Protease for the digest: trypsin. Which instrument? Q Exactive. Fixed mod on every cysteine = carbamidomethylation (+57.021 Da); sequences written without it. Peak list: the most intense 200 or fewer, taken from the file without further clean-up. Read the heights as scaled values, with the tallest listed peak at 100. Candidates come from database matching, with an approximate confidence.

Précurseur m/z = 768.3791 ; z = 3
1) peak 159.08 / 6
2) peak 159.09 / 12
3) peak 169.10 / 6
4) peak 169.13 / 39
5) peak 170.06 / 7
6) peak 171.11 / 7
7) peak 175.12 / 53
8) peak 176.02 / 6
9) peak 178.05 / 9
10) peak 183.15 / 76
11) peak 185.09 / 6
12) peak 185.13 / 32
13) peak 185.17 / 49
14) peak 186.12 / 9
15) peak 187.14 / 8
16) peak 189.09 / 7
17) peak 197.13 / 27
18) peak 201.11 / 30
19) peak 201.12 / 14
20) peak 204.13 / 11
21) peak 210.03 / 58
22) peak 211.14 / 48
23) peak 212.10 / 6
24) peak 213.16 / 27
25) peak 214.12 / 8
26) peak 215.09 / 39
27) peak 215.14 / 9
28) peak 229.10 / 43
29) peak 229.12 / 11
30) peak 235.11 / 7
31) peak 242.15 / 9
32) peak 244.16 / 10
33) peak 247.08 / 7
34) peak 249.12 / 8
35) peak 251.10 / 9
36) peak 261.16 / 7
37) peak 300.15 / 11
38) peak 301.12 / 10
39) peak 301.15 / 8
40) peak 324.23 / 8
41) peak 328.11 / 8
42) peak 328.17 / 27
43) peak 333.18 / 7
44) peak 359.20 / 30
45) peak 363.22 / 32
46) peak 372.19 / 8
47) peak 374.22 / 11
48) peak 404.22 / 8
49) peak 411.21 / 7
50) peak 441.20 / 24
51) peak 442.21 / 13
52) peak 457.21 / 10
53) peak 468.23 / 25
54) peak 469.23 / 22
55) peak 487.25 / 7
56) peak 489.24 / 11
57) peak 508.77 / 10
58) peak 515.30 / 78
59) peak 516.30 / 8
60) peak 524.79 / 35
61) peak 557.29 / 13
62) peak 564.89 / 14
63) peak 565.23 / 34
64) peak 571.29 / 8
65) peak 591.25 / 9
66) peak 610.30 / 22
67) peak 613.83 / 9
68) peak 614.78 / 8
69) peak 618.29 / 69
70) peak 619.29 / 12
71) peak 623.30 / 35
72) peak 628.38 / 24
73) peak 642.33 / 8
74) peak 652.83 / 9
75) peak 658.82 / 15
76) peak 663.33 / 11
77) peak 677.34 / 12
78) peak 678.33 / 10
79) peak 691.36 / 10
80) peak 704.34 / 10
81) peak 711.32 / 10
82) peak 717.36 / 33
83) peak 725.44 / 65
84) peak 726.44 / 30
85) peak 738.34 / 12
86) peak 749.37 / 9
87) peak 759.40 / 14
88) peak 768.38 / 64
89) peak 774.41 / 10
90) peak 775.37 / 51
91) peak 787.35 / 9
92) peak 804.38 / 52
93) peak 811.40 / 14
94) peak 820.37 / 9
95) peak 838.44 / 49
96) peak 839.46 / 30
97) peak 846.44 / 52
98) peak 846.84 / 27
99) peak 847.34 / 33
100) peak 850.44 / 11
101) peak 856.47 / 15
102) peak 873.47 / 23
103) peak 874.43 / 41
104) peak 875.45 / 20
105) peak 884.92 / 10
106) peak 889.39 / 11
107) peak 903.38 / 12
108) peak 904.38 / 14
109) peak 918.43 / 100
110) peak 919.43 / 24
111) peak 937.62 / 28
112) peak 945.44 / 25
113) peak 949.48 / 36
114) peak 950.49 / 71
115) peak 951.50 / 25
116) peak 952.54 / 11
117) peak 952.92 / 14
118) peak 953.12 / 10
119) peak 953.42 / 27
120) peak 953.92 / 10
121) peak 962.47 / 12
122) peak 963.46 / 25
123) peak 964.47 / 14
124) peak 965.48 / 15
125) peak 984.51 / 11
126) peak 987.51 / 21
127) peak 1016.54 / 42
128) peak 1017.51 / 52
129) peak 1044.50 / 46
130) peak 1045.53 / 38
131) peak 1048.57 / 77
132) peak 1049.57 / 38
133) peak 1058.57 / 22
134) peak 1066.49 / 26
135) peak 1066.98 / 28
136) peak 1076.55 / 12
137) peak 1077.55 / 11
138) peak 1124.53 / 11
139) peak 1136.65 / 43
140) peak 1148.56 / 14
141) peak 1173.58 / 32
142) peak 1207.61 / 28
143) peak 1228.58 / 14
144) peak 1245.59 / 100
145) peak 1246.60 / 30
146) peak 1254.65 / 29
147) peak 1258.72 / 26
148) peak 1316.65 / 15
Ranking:
* ALDFGAEAVIAPMVNSVEDAQR [high]
Error: -4.7 ppm; Bonds covered: 16 of 21; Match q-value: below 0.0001; Neutral mass: 2302.115 Da
Ions assigned: y1 at 175.12; y3 at 374.22; y4 at 489.24; y5 at 618.29; y6 at 717.36; y7 at 804.38; y8 at 918.43; y9 at 1017.51; y10 at 1148.56; y11 at 1245.59; y11 2+ at 623.30; y12 at 1316.65; y12 2+ at 658.82; b2 at 185.13; b3 at 300.15; b7 at 704.34; b8 at 775.37; b9 at 874.43; b10 at 987.51; b11 at 1058.57; y7-NH3 at 787.35; y11-NH3 at 1228.58; y11-NH3 2+ at 614.78; a9 at 846.44; precursor 3+ at 768.38; internal-VNS at 301.15; internal-PMV at 328.17; internal-PMVN at 442.21; y5 13C at 619.29; y8 13C at 919.43; y11 13C at 1246.60